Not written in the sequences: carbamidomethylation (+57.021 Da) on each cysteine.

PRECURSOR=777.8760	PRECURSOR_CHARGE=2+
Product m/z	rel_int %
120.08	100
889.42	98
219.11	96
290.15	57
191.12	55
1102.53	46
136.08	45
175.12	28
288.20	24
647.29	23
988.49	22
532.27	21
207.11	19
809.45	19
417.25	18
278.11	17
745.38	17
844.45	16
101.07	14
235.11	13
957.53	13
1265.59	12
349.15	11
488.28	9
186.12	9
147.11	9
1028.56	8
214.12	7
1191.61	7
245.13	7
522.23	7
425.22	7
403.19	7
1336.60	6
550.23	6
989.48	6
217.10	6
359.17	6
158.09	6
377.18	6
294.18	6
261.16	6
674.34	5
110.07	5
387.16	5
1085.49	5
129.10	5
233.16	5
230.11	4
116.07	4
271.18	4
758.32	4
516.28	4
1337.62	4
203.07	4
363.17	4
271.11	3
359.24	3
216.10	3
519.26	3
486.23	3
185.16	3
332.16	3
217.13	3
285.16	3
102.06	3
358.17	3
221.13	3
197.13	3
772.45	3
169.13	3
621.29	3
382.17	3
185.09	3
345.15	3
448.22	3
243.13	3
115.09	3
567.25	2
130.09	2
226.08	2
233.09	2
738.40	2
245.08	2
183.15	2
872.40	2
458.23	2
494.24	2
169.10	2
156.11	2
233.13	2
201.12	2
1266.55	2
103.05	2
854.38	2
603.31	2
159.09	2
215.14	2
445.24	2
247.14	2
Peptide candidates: {"FAAYNVLEDN[+0.9840]ELR": "99%"}
Modified residues: deamidation on N10
Calculated monoisotopic mass: 1553.7362 Da
Mass error: +0.8 ppm
Matched intensity: 71%
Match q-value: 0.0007
Observed mass: 1553.737 Da
Fragment matches:
102.06	imm. E
120.08	imm. F
136.08	imm. Y
158.09	y1-17
175.12	y1
186.12	internal-NV-28
191.12	a2
207.11	internal-AY-28
214.12	internal-NV
215.14	internal-LE-28
219.11	b2
235.11	internal-AY
243.13	internal-LE
245.08	internal-ED
271.18	y2-17
278.11	internal-YN
288.20	y2
290.15	b3
349.15	internal-AYN
377.18	internal-YNV
417.25	y3
448.22	internal-AYNV
486.23	y8-17^2
532.27	y4
550.23	b5-17
567.25	b5
647.29	y5
758.32	y6-18
872.40	y7-17
889.42	y7
988.49	y8
1085.49	y9-17
1102.53	y9
1265.59	y10

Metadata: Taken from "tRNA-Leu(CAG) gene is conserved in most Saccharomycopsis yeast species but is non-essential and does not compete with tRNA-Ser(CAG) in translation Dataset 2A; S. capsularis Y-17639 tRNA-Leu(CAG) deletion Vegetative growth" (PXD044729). Species: Saccharomycopsis capsularis. Conditions of this sample: strain: NRRL Y-17639; genotype: tRNA-Leu(CAG) deletion; material: cells; medium: YPD agar; time: 3 days vegetative growth. The proteins underwent trypsin digestion. Mass spectrometer: Q Exactive. Processing: isotope clusters collapsed and converted to charge 1; other peaks left as measured.